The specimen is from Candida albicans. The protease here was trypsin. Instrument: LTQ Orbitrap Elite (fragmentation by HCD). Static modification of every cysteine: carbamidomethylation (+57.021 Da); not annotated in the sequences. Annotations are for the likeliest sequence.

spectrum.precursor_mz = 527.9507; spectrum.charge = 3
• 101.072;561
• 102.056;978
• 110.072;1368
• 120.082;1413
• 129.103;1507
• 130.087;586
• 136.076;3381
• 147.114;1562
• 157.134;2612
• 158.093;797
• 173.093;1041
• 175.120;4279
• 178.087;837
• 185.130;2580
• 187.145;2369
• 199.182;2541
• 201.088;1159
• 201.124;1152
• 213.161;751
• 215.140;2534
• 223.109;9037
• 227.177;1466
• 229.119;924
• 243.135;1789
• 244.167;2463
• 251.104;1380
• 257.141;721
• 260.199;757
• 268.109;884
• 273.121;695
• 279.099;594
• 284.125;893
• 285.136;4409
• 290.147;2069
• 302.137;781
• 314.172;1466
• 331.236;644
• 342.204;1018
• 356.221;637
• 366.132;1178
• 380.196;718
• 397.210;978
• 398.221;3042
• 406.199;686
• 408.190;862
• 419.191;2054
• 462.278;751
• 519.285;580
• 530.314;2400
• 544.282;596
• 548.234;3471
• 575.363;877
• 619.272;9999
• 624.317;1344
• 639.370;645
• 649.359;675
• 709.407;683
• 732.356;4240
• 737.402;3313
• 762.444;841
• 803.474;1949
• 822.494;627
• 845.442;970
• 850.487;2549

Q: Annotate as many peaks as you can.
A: 175.120 (y1) | 290.147 (y2) | 419.191 (y3) | 548.234 (y4) | 619.272 (y5) | 732.356 (y6) | 845.442 (y7) | 649.359 (y11^2) | 285.136 (b2) | 398.221 (b3) | 624.317 (b5) | 737.402 (b6) | 850.487 (b7) | 158.093 (y1-NH3) | 273.121 (y2-NH3) | 519.285 (y9-H2O^2) | 257.141 (a2) | 709.407 (a6) | 822.494 (a7) | 157.134 (internal IA-CO) | 173.093 (internal AE-CO) | 185.130 (internal IA) | 199.182 (internal LL-CO) | 201.088 (internal AE) | 215.140 (internal LE-CO) | 227.177 (internal LL) | 243.135 (internal LE) | 314.172 (internal IAE) | 380.196 (internal HLE) | 102.056 (immonium E) | 110.072 (immonium H) | 120.082 (immonium F)

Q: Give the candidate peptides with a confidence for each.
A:
- FHLEPLLIAEEDR (99%)
Likely co-fragmented peptide: SYDILMAIK [z=2] - 147.114 (y1) | 251.104 (b2) | 260.199 (y2) | 331.236 (y3) | 366.132 (b3) | 462.278 (y4) | 575.363 (y5) | 803.474 (y7)